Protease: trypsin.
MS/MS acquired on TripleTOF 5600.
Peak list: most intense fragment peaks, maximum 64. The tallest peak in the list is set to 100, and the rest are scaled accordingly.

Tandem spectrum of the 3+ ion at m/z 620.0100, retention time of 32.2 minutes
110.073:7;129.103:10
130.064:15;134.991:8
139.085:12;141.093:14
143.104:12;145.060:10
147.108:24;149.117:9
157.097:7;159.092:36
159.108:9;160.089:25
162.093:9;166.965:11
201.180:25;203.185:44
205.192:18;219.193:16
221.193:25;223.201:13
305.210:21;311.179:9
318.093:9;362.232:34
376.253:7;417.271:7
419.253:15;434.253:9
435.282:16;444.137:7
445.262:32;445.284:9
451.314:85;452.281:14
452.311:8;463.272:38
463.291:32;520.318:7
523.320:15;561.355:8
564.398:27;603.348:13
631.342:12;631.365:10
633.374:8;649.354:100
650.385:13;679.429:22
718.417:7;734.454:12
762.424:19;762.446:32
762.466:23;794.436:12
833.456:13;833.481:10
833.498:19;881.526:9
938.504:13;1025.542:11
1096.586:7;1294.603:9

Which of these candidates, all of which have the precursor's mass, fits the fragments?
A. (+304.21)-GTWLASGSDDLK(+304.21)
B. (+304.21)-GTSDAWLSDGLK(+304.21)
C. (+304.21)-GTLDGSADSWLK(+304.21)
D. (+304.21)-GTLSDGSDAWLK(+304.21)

Option A. Series b and y, matched ions: 11 for A, 4 for B, 5 for C and 4 for D.

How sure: confident
Peak labels: imm W at 159.092, cleaved tag at 305.210, int. SDD at 318.093, b_1 at 362.232, a_2 at 435.282, b_2-H2O at 445.262, y_1 at 451.314, b_2 at 463.272, y_2 at 564.398, b_3-H2O at 631.342, b_3 at 649.354, y_3 at 679.429, b_4 at 762.446, y_4 at 794.436, b_5 at 833.481, y_6 at 938.504, y_7 at 1025.542, y_8 at 1096.586, b_10 at 1294.603